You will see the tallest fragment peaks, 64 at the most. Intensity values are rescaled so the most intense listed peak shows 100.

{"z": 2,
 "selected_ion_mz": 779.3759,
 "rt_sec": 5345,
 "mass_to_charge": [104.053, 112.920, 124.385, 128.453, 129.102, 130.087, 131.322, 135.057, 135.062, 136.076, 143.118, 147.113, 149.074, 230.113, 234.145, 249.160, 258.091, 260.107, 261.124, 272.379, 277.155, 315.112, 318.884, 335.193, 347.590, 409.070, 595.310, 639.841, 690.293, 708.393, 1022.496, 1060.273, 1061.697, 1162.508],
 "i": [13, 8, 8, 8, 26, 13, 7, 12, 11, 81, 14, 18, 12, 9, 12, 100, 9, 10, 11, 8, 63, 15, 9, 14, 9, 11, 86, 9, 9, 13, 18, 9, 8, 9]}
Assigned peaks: a2 249.160, y5 595.310, imm(Y) 136.076, b2 277.155, y1-H2O 129.102, y9 1022.496, y1 147.113, int GPC[Carbamidomethyl] 315.112, y3 335.193, y1-NH3 130.087, imm(M) 104.053, y6 708.393, y2 234.145, int PY 261.124, int MQ 260.107, int PC[Carbamidomethyl] 258.091
Best match: YLMQGPC[Carbamidomethyl]LPYTSK [99%]
Chemical formula: C70H108N16O20S2; Precursor mass error: +0.3 ppm; Bonds covered: 7 of 12; From protein: Dymeclin (Dym, Q8CHY3); Protein's organism: Mus musculus; Measured neutral mass: 1556.737 Da; Residues the ladder does not order: Y1-L2, M3-Q4, G5-C7, P9-Y10

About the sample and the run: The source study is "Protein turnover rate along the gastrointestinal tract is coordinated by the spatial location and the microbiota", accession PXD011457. The sample analysed here came from Mus musculus. Proteins were cut into peptides with trypsin. Fragmented using HCD.